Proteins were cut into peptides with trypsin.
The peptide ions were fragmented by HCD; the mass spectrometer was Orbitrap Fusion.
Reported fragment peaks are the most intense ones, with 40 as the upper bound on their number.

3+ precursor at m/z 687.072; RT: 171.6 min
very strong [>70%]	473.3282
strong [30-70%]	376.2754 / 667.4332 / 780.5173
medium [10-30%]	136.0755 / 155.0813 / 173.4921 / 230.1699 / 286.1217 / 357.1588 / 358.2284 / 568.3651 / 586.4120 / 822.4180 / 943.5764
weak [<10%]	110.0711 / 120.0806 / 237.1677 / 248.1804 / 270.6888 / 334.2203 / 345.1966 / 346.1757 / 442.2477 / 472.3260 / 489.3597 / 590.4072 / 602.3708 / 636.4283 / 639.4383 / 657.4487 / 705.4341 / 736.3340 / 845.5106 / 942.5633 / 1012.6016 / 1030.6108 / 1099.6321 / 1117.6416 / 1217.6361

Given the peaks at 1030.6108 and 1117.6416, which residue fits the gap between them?
The gap amounts to 87.0308; the matching residue is serine (S) at residue mass 87.0320.

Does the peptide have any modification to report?
Yes. Present: a TMT 6/10/11-plex tag on the N-terminus and a TMT 6/10/11-plex tag on K15.

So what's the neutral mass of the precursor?
In daltons, 2058.194, from (m/z − 1.00728) × 3.

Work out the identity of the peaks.
376.28 y(1)
473.33 y(2)
237.17 y(2)^2
586.41 y(3)
657.45 y(4)
845.51 y(6)
942.56 y(7)
358.23 b(1)
568.37 b(3)
667.43 b(4)
780.52 b(5)
943.58 b(6)
1030.61 b(7)
1117.64 b(8)
639.44 y(4)-H2O
1012.60 b(7)-H2O
1099.63 b(8)-H2O
155.08 PG internal
286.12 PGM internal
357.16 PGMA internal
136.08 immonium Y
230.17 intact tag

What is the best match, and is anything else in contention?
{"(+229.16)-QPLVIYSSPGMALPK(+229.16)": "high, 99%"}